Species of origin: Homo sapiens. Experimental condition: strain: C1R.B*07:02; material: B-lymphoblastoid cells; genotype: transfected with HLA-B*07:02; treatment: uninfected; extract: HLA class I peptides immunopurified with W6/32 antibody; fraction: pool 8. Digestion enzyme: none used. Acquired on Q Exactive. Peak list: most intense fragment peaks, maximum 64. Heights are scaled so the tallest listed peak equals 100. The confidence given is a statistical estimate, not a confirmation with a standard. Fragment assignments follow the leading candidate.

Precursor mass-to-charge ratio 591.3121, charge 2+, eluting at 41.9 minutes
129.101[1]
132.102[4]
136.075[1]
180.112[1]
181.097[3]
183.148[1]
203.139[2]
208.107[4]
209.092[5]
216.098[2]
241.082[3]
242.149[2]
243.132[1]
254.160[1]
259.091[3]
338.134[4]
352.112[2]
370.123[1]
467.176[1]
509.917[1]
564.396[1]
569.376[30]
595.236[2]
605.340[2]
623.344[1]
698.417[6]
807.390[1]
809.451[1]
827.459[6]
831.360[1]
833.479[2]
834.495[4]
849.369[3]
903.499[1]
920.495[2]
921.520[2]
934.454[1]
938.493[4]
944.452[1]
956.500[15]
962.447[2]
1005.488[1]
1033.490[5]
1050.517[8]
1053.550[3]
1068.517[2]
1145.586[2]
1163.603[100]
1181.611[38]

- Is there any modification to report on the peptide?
  Modifications to report: none.

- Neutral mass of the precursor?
  1180.610 Da, the result of (m/z minus 1.00728) times 2.

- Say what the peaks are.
  132.102 (y1), 203.139 (y2), 569.376 (y5), 698.417 (y6), 827.459 (y7), 956.500 (y8), 1053.550 (y9), 1050.517 (b9), 809.451 (y7-H2O), 938.493 (y8-H2O), 208.107 (b2-H2O), 209.092 (b2-NH3), 338.134 (b3-NH3), 467.176 (b4-NH3), 595.236 (b5-H2O), 849.369 (b7-NH3), 962.447 (b8-NH3), 1033.490 (b9-NH3), 1181.611 (parent)

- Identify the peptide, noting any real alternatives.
  QPEEEPRLAL (confidence 0.99)

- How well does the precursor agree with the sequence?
  The theoretical value, m/z 591.3117, yields a relative error of +0.7 ppm.

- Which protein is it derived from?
  Splicing factor, arginine/serine-rich 19 (SCAF1, Q9H7N4), residues 398 to 407.